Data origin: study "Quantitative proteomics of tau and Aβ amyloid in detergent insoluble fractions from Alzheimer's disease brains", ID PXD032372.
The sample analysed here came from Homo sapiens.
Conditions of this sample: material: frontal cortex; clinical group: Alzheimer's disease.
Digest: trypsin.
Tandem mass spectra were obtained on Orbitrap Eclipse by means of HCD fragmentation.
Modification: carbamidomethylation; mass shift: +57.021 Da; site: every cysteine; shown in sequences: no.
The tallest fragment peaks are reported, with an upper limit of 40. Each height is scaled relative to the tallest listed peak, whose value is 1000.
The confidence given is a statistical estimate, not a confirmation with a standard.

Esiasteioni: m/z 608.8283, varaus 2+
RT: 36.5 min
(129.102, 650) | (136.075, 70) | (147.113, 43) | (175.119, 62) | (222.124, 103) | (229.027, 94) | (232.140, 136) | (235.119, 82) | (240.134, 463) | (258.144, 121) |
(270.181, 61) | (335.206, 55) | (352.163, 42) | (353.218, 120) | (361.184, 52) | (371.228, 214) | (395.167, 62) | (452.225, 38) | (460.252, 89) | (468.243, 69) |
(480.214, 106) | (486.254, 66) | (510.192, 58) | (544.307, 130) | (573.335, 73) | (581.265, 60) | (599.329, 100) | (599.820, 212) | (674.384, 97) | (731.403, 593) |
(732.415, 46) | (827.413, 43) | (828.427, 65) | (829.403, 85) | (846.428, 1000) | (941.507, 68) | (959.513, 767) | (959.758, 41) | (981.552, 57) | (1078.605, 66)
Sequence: EKLDQVISER (prob. 45%); or KELDQVISER (prob. 30%)
Peak identities for the leading candidate:
175.119	y1
240.134	b2-H2O
258.144	b2
353.218	b3-H2O
371.228	b3
468.243	b4-H2O
486.254	b4
544.307	y9^2+
599.820	prec-H2O^2+
731.403	y6
829.403	y7-NH3
846.428	y7
941.507	y8-H2O
959.513	y8